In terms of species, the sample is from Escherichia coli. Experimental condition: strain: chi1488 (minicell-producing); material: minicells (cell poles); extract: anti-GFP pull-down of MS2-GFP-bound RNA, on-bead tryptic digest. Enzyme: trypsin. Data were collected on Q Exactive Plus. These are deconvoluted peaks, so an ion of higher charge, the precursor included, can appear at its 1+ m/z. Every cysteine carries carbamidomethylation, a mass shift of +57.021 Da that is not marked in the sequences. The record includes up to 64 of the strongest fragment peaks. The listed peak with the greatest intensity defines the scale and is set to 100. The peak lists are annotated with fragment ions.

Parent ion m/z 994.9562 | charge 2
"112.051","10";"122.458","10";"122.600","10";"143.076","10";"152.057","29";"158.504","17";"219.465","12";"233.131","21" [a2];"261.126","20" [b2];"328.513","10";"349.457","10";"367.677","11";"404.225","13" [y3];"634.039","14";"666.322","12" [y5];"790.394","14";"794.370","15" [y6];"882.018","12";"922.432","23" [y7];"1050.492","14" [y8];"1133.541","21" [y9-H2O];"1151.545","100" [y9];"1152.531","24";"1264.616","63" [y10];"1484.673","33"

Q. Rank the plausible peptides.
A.
* M(ox)LDEGYITQQQFDQTR (99%)

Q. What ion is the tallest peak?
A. Assignment for m/z 1151.545: y9, i.e. the last 9 residues (TQQQFDQTR), charge 1+.

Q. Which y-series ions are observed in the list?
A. y3, y5, y6, y7, y8, y9 and y10.

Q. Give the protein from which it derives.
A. Penicillin-binding protein 1A (mrcA, P02918), residues 229 to 244.